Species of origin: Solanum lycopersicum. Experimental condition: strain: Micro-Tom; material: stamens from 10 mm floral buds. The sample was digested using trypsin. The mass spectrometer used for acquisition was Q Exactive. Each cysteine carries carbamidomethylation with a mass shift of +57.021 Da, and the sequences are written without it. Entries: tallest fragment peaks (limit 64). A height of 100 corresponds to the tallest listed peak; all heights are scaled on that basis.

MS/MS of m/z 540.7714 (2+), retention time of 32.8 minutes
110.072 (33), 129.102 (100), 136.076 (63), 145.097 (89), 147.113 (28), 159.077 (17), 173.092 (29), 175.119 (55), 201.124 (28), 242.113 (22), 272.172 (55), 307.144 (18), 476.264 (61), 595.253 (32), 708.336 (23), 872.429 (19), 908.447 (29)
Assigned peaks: {"147.113": "y1 +K", "307.144": "y2 +C", "595.253": "y5 +SNS", "708.336": "y6 +I", "908.447": "y8 +SL", "173.092": "b2 +TA", "129.102": "y1-H2O", "242.113": "b3-H2O", "145.097": "a2"}
Best match: TASLISNSCK [firm]
Modifications: only the fixed ones; Molecular formula: C43H77N13O17S; Calculated monoisotopic mass: 1079.5281 Da; Matched intensity: 53%; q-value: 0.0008; From protein: Geranyl pyrophosphate synthase (GPS, Q1A746); Protein positions: 261-270; Observed mass: 1079.528 Da; Residues the ladder does not order: T1-A2, S3-L4, S6-S8